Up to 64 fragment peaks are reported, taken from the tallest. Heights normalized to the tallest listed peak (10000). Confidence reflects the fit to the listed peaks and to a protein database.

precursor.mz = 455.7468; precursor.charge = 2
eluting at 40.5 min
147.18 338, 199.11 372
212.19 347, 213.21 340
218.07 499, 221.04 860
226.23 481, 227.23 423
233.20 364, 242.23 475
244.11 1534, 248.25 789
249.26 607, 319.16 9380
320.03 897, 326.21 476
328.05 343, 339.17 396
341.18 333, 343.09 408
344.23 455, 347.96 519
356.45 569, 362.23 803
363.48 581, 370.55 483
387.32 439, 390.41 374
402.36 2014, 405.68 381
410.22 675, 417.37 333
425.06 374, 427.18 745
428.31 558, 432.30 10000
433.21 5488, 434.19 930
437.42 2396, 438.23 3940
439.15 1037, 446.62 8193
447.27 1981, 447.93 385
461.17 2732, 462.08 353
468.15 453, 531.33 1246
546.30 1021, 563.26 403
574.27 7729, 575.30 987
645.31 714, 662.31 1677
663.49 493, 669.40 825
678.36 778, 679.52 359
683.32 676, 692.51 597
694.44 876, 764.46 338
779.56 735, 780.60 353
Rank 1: ESYVIATK [99%]
Molecular formula: C41H67N9O14 | Protein match: Voltage-dependent potassium channel beta subunit (HNR31_002910, A0A7W0BZZ3) | Neutral mass: 909.479 Da | Order not shown by the fragments: E1-S2
Peak identities:
147.18 → y1
199.11 → b2-H2O
248.25 → y2
319.16 → y3
362.23 → b3-H2O
432.30 → y4
446.62 → precursor-H2O²⁺
461.17 → b4-H2O
462.08 → b4-H2O+i
531.33 → y5
574.27 → b5-H2O
575.30 → b5-H2O+i
645.31 → b6-H2O
694.44 → y6

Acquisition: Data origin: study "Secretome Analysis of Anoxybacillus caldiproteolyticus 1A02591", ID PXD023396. The sample was sourced from Thermaerobacillus caldiproteolyticus. Experimental condition: strain: 1A02591; material: culture supernatant (secretome); medium: casein medium (0.3% casein, 0.2% yeast extract, artificial seawater, pH 7.5); time: 12 h growth at 55°C; extract: TCA/acetone precipitated proteins, trypsin digest; genome: JAEILW000000000. Proteins were subjected to digestion with trypsin. Fragmentation: CID; instrument: LTQ Orbitrap Elite. Low-resolution MS/MS; allow 0.5 m/z on fragment masses.